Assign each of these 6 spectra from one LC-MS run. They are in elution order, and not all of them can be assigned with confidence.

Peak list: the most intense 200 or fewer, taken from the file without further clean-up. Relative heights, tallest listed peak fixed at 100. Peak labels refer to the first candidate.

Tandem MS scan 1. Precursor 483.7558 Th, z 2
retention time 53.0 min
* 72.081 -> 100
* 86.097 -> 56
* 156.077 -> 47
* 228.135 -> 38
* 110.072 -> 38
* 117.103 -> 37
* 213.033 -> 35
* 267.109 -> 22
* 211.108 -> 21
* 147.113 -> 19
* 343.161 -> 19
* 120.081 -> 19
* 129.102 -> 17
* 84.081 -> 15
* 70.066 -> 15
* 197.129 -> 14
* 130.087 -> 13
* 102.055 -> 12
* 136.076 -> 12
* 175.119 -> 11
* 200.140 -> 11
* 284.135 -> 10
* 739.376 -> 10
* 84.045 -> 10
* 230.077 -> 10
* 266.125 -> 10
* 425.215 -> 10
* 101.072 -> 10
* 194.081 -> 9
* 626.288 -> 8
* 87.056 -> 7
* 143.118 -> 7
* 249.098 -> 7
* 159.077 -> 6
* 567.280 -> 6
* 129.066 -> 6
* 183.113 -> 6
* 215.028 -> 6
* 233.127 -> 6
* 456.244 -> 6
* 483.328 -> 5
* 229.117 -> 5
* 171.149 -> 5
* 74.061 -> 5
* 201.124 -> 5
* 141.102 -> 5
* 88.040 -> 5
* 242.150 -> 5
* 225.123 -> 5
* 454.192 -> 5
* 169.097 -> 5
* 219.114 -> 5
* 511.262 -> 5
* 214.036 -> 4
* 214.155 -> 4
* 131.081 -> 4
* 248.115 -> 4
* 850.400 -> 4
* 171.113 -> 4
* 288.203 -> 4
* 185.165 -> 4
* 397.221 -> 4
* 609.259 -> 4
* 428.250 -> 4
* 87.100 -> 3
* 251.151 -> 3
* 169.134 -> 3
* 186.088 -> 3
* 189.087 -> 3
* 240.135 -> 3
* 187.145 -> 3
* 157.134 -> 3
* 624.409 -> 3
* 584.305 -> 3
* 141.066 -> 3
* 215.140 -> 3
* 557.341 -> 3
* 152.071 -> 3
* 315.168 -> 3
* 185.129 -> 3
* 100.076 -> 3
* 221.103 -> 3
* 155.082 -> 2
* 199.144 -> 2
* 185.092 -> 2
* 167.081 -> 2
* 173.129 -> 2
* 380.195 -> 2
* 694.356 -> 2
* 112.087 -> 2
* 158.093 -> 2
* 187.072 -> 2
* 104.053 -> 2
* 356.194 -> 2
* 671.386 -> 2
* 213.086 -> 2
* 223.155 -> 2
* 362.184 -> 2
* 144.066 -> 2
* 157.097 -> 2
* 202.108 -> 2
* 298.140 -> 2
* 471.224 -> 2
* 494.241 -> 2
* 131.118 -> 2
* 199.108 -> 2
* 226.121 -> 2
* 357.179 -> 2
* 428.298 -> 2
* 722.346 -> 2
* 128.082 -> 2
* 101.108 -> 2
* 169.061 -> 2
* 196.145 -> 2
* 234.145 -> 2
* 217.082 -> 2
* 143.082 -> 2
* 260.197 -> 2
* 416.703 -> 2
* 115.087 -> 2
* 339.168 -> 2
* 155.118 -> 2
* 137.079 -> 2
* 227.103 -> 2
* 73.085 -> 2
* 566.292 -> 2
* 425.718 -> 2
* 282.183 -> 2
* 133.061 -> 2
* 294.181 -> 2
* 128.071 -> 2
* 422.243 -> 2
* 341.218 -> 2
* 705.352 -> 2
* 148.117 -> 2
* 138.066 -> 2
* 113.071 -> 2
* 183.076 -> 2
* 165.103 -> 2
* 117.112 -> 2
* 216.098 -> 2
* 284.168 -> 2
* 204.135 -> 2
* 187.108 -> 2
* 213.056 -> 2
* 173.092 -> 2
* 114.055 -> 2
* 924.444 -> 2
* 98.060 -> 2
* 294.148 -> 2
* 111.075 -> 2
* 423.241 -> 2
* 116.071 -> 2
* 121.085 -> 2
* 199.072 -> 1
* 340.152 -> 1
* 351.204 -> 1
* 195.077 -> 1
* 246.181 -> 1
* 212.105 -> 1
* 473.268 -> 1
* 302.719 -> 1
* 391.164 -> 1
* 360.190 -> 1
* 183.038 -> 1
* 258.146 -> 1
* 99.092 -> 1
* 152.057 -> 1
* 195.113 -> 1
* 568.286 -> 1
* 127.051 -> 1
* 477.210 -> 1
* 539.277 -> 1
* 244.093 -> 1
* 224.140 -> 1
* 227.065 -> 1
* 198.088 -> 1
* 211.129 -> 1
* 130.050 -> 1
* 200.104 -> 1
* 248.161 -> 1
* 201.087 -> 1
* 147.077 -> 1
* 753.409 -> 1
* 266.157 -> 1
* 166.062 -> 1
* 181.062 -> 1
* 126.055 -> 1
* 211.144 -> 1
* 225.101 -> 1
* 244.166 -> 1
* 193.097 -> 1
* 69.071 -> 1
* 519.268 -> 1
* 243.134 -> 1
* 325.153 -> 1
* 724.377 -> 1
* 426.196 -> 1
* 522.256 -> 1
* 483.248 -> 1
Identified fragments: imm(V) (72.081), imm(V) iso1 (73.085), imm(Q-NH3) (84.045), imm(L/I) (86.097), imm(N) (87.056), imm(L/I) iso1 (87.100), imm(D) (88.040), imm(Q) (101.072), imm(H) (110.072), imm(H) iso1 (111.075), y1-H2O (138.066), y1 (156.077), a2 (200.140), LD-CO internal (201.124), b2-NH3 (211.108), QL-CO internal (214.155), b2 (228.135), LD internal (229.117), DN internal (230.077), QL internal (242.150), y2-H2O (266.125), y2-NH3 (267.109), y2 (284.135), b3 (341.218), LDN internal (343.161), NLQ internal (356.194), QLD internal (357.179), y3-NH3 (380.195), y3 (397.221), y7-H2O++ (425.215), y7-H2O++ iso1 (425.718), a4 (428.250), b4 (456.244), QLDN internal (471.224), y4-NH3 (494.241), y4 (511.262), y5-NH3 (609.259), y5 (626.288), y6-NH3 (722.346), y6 (739.376), y7-NH3 (850.400)
Hits:
- VQLDNLQH: almost certain, 99%
Modifications: none
Termini: one end was not made by the enzyme

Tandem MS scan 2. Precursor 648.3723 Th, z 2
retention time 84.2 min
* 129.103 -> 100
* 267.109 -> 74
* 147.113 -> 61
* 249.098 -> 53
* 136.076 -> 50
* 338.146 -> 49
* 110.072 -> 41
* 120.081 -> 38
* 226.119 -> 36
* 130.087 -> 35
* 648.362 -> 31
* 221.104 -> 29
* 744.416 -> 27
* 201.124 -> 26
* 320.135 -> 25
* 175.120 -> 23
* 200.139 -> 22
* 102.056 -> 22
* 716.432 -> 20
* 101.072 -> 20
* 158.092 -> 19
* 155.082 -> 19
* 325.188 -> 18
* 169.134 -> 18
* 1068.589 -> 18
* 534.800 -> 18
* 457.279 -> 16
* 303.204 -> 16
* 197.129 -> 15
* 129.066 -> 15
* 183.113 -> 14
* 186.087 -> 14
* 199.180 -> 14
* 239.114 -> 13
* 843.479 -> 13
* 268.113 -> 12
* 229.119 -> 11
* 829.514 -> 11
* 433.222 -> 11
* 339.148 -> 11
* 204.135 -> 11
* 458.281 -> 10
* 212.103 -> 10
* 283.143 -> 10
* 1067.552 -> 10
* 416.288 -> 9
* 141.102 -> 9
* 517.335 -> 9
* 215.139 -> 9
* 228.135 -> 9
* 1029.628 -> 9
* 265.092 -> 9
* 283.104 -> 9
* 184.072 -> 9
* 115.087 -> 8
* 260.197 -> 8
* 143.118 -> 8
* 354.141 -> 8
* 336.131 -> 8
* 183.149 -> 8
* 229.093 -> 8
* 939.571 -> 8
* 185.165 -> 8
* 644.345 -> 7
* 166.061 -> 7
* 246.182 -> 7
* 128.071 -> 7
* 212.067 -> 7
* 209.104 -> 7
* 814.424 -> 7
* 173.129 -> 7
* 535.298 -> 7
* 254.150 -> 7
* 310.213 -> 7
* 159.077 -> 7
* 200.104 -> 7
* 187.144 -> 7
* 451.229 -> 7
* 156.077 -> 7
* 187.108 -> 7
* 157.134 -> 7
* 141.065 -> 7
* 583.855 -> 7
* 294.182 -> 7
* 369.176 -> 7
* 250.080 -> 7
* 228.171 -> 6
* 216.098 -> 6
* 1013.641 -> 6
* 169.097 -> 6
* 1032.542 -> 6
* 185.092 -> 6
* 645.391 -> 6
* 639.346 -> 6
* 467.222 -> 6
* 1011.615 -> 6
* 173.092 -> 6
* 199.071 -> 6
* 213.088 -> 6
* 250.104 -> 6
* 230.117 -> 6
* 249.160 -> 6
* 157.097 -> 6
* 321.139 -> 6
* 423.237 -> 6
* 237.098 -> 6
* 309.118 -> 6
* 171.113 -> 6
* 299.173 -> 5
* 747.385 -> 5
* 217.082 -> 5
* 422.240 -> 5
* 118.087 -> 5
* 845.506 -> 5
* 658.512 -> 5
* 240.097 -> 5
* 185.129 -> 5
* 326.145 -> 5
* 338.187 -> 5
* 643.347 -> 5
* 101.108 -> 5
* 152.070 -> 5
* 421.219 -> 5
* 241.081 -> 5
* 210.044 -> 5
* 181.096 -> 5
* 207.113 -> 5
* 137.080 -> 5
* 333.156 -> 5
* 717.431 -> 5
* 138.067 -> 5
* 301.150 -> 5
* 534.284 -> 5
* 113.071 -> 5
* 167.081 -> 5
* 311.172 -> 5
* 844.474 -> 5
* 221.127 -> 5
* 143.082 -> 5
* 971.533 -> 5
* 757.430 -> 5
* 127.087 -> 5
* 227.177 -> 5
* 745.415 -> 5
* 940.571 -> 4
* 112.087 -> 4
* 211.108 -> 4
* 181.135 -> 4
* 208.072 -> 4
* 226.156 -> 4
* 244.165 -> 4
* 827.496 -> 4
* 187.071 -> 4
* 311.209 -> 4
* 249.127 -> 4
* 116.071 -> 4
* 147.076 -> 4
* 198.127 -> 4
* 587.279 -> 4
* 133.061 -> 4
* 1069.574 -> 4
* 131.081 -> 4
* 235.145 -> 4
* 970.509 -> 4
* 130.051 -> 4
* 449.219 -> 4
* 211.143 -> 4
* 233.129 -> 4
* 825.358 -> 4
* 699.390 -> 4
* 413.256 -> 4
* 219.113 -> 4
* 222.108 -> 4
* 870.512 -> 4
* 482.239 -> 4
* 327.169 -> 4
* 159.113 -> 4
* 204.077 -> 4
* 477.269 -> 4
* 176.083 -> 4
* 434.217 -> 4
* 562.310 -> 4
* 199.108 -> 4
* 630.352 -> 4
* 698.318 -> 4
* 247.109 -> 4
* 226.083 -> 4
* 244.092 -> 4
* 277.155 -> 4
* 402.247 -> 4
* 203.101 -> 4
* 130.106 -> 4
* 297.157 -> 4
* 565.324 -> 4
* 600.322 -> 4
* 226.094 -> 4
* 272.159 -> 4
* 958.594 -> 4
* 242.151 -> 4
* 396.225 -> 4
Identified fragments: no ion series assigned
Hits: no reliable match

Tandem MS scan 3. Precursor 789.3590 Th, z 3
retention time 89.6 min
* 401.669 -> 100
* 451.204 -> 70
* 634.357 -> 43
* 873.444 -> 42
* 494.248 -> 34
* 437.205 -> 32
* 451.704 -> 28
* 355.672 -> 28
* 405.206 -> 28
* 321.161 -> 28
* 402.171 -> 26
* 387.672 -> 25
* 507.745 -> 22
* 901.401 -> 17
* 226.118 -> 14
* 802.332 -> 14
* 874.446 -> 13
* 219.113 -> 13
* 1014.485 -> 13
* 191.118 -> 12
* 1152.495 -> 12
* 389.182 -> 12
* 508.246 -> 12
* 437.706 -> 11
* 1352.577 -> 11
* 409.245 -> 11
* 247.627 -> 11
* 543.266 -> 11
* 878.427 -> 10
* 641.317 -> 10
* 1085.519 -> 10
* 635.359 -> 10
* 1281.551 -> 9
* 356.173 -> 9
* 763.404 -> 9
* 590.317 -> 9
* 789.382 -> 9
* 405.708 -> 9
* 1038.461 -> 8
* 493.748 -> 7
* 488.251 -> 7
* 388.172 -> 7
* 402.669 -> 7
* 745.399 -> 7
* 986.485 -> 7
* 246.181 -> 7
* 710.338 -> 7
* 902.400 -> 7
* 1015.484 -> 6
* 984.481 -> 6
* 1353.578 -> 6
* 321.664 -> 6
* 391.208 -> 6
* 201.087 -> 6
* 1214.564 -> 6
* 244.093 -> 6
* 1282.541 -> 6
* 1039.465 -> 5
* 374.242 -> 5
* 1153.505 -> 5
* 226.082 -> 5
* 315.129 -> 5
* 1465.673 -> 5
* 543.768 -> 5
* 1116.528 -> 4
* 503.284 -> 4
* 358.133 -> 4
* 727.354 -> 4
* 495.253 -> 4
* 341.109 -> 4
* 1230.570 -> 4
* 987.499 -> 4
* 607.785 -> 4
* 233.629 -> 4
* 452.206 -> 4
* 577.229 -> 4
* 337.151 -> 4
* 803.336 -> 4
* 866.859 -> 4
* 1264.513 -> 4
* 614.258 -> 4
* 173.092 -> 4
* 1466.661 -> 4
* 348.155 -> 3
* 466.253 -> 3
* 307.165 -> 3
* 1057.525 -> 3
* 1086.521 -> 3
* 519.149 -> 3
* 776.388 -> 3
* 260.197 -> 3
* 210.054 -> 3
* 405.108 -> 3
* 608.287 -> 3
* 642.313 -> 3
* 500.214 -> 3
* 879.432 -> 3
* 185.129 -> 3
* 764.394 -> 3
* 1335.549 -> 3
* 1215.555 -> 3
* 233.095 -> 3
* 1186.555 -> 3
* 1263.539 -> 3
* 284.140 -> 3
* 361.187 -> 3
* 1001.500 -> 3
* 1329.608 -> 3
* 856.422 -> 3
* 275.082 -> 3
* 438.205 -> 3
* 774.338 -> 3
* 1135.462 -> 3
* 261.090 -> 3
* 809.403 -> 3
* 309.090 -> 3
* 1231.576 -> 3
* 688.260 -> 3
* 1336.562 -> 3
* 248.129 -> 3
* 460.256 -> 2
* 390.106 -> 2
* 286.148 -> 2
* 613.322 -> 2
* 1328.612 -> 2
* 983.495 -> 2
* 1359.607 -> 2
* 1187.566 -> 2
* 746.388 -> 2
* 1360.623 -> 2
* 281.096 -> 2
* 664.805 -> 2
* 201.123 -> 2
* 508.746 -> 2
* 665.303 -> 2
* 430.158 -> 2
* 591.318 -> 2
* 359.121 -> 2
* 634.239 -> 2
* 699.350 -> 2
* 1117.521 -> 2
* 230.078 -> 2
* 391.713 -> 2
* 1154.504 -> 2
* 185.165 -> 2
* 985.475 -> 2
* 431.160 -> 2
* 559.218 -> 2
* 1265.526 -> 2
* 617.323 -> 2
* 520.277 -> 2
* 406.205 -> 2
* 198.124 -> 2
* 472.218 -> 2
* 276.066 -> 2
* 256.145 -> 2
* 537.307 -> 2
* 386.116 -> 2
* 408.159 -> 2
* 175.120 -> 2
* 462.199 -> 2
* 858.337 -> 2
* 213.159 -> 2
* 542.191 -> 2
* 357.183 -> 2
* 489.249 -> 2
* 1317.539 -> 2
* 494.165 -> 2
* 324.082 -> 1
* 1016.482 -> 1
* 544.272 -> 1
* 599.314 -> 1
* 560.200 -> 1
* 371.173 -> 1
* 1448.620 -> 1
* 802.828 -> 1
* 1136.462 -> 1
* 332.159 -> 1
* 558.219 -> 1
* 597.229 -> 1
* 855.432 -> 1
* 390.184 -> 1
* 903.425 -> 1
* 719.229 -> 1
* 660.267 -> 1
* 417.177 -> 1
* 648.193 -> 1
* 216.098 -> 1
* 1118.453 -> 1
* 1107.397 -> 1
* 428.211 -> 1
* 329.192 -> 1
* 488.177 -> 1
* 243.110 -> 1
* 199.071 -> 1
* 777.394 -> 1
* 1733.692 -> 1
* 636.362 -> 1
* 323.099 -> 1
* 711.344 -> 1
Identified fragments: no ion series assigned
Hits: not identified

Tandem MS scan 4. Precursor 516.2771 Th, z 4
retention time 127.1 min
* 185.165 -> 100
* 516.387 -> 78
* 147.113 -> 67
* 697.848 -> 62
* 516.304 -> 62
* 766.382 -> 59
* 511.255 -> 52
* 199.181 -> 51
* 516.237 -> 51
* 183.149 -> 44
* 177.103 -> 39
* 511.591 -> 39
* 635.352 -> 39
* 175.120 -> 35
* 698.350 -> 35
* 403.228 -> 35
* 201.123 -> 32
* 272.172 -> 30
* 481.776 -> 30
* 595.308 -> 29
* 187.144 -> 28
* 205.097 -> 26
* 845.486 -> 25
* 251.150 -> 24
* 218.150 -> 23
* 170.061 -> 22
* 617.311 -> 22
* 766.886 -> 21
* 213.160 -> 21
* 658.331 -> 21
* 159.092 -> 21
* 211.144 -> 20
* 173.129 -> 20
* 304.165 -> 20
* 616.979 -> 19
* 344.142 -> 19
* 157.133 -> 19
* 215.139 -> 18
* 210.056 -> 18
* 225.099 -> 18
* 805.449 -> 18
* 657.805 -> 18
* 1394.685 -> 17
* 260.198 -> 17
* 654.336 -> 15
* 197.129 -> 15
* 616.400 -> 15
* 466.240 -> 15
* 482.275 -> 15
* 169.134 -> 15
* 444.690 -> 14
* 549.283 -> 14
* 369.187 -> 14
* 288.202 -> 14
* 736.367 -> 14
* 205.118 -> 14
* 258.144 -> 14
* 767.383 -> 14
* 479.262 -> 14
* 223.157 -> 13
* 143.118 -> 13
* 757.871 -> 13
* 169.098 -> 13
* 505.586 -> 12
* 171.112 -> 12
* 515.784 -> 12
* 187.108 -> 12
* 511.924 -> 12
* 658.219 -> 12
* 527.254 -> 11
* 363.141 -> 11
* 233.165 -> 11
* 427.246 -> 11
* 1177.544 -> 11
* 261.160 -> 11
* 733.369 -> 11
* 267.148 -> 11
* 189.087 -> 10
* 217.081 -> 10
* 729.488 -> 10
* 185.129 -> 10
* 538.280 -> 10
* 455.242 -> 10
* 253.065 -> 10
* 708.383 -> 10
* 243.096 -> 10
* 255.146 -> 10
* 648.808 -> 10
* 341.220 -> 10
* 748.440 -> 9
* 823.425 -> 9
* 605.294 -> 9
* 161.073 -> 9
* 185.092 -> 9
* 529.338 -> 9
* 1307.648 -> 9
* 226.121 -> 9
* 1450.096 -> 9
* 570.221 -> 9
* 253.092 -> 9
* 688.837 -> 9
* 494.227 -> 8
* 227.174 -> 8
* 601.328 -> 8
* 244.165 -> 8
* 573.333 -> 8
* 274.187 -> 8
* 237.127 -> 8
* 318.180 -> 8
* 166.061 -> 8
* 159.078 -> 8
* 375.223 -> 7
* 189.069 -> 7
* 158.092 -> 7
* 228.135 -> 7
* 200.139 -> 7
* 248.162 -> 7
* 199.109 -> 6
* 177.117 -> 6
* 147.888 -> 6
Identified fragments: y1 (147.113), a2 (185.165), y2-H2O (200.139), y2-NH3 (201.123), b2 (213.160), y2 (218.150), VGF internal (304.165), GFL internal (318.180), GFLH internal (455.242), y4 (479.262), y8++ (481.776), y8++ iso1 (482.275), y13+++ (511.255), y13+++ iso1 (511.591), y13+++ iso2 (511.924), y16+++ (616.979), y16+++ iso1 (617.311), y11++ (654.336), y12-H2O++ (688.837), y12++ (697.848), y12++ iso1 (698.350), y6-NH3 (733.369), y13-NH3++ (757.871), y13++ (766.382), y13++ iso1 (766.886), y13++ iso2 (767.383), y11 (1307.648), y12 (1394.685)
Hits:
- IVGFLHSETDLVRDFNAK isolated at M+1: highly likely, 90%
Modifications: none

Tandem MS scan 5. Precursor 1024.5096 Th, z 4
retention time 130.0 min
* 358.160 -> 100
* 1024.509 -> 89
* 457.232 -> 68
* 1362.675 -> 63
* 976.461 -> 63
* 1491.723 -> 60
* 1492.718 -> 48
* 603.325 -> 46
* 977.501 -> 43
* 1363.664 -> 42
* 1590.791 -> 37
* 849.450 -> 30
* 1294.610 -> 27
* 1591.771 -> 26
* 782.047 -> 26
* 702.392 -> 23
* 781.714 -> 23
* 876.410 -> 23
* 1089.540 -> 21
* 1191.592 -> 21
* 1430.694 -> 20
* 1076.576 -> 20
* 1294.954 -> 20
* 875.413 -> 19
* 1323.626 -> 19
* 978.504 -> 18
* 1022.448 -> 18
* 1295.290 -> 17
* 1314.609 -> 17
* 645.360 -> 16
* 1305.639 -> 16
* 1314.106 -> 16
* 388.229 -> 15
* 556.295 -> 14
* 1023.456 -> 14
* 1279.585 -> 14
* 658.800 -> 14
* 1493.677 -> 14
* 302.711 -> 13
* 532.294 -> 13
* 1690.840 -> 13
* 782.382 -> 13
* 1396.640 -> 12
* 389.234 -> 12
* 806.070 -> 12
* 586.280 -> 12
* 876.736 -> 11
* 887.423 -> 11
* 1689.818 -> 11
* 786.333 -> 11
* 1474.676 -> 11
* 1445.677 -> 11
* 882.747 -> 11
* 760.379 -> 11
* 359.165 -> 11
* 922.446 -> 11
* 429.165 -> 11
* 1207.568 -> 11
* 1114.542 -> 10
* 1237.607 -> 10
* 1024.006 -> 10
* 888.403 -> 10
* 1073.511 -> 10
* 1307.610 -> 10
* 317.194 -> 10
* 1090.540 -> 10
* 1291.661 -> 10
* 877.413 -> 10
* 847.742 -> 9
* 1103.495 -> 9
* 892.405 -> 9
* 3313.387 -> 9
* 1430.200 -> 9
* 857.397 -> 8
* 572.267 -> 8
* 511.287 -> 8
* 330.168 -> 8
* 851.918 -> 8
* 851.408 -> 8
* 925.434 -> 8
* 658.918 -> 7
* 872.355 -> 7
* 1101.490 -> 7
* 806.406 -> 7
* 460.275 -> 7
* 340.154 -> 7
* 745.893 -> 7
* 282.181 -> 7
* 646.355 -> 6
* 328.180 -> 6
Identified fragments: ITD internal (330.168), y4 (460.275), y6 (645.360), y7 (760.379), y8-H2O (857.397), y8 (875.413), y8 iso1 (876.410), y8 iso2 (877.413), y9 (976.461), b19-NH3++ (977.501), precursor++++ (1024.006), y10 (1089.540), y10 iso1 (1090.540), y12-H2O (1305.639), y12 (1323.626), y13-H2O (1362.675), y28++ (1430.200), y28++ iso1 (1430.694)
Hits:
- VLPTDDSGNVVHPITRPDGTPLGTDASGSFITDDGQAIEK isolated at M+2: about even, 60%

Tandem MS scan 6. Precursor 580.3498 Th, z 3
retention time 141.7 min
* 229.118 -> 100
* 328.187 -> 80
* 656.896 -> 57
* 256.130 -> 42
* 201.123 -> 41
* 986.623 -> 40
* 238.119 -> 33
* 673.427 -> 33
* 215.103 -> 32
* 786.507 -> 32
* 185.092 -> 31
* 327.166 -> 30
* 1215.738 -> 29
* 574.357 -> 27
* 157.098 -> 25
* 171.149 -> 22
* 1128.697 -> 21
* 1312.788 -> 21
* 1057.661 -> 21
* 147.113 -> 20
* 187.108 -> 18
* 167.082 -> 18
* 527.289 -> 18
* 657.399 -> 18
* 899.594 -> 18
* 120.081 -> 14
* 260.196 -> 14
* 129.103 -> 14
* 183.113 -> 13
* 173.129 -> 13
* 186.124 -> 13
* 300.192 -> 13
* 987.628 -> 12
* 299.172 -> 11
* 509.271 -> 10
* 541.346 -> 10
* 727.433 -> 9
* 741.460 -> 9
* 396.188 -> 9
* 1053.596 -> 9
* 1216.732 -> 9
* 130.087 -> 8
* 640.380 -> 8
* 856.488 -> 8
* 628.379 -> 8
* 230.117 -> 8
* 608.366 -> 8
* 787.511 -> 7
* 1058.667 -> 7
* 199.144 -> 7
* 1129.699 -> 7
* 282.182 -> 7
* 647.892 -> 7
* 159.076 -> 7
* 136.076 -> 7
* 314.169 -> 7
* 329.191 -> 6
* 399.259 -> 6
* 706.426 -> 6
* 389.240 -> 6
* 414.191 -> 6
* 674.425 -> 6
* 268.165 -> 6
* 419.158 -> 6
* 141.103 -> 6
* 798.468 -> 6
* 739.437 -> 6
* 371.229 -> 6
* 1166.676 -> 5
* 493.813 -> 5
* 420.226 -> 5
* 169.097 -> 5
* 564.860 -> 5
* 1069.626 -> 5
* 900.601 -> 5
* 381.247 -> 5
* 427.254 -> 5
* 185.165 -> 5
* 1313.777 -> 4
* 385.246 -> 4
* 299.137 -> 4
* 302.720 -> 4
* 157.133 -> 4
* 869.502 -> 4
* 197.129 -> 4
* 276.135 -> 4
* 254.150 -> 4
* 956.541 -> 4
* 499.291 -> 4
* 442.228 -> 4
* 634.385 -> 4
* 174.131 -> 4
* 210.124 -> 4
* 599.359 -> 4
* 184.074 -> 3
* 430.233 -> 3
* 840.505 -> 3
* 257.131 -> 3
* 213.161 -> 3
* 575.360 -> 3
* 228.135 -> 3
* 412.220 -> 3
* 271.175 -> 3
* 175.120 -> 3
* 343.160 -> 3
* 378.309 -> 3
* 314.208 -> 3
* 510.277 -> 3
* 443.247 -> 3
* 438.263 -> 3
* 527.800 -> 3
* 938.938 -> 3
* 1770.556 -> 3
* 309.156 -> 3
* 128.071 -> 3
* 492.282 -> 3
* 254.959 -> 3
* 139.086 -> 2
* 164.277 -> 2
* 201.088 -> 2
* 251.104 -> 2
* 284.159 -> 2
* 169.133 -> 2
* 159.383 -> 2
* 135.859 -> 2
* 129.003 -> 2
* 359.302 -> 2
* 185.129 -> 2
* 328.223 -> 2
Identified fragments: y1-H2O (129.103), y1-NH3 (130.087), y1 (147.113), PS-CO internal (157.098), SA internal (159.076), PS-H2O internal (167.082), VP-CO internal (169.133), VV-CO internal (171.149), PS internal (185.092), IV-CO internal (185.165), DV-CO internal (187.108), VP internal (197.129), VV internal (199.144), a2 (201.123), IV internal (213.161), DV internal (215.103), b2 (229.118), PSA-H2O internal (238.119), PSA internal (256.130), PSA internal iso1 (257.131), y2 (260.196), VPS internal (284.159), a3 (300.192), DVV internal (314.169), SLI internal (314.208), PSAA internal (327.166), b3 (328.187), b3 iso1 (329.191), y3-H2O (371.229), y6-NH3++ (385.246), y3 (389.240), a4 (399.259), b4 (427.254), y8++ (493.813), y10++ (564.860), y4 (574.357), y4 iso1 (575.360), y11-H2O++ (599.359), y11++ (608.366), y12-H2O++ (647.892), y12++ (656.896), y12++ iso1 (657.399), y5 (673.427), y5 iso1 (674.425), y13++ (706.426), y6 (786.507), y6 iso1 (787.511), y7 (899.594), y7 iso1 (900.601), y8 (986.623), y8 iso1 (987.628), y9 (1057.661), y9 iso1 (1058.667), y10 (1128.697), y10 iso1 (1129.699), y11 (1215.738), y11 iso1 (1216.732), y12 (1312.788)
Hits:
- IDVVPSAASLIVK[+57.0215]ELK: more likely than not, 75%

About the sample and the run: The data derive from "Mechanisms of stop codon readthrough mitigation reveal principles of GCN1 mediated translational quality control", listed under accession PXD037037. Species listed for the study: Caenorhabditis elegans and Homo sapiens. Digest: trypsin. Peptides were fragmented with HCD and the spectra were recorded on Q Exactive HF.